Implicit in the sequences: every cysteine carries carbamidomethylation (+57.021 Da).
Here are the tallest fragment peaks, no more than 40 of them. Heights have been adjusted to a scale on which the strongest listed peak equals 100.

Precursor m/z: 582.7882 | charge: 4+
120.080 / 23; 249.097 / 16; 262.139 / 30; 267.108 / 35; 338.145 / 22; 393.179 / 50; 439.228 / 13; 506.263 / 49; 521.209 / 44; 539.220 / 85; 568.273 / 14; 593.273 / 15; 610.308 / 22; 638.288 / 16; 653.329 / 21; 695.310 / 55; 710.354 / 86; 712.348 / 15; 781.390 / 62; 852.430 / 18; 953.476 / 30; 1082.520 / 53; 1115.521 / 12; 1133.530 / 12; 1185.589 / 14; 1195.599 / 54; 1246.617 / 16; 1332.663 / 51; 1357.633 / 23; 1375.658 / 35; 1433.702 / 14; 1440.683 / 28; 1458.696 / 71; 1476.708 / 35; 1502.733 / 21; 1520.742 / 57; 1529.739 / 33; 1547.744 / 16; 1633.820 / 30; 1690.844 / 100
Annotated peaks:
y16: 1690.84
y6: 710.35
b5: 539.22
b14-H2O: 1458.70
y7: 781.39
y14: 1520.74
b7: 695.31
y11: 1195.60
y10: 1082.52
y12: 1332.66
y3: 393.18
y4: 506.26
b5-H2O: 521.21
b14: 1476.71
b2: 267.11
b13: 1375.66
b15-H2O: 1529.74
y15: 1633.82
y2: 262.14
y9: 953.48
immonium F: 120.08
b3: 338.15
y5: 653.33
y14-H2O: 1502.73
y8: 852.43
b6: 638.29
b12: 1246.62
b15: 1547.74
b2-H2O: 249.10
y13: 1433.70
int ISTH: 439.23
b11: 1133.53
b11-H2O: 1115.52
Sequence: EHASNVGISTHLETAAGFLMDK
Confidence in the match: 0.98
Modified residues: none
Formula: C100H158N28O34S
Calculated monoisotopic mass: 2327.1216 Da
Mass error: +0.9 ppm
Share of listed intensity explained: 91%
Cleavages seen: 18 of 21
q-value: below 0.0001
Neutral mass: 2327.124 Da
Residues the ladder does not order: E1-H2, S4-N5, D21-K22

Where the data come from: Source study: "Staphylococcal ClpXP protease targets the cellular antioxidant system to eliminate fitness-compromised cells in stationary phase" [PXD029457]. The biological source of the sample is Staphylococcus aureus. 100 µg protein reduced (DTT), alkylated (iodoacetamide), trypsin digested, C18 cleaned; 500 ng on 50 cm PepMap C18 nanoLC, 155 min gradient; Orbitrap Fusion Lumos DDA, HCD, MS1 120k, MS2 30k. Cleavage enzyme: trypsin. The measurements were made on Orbitrap Fusion Lumos.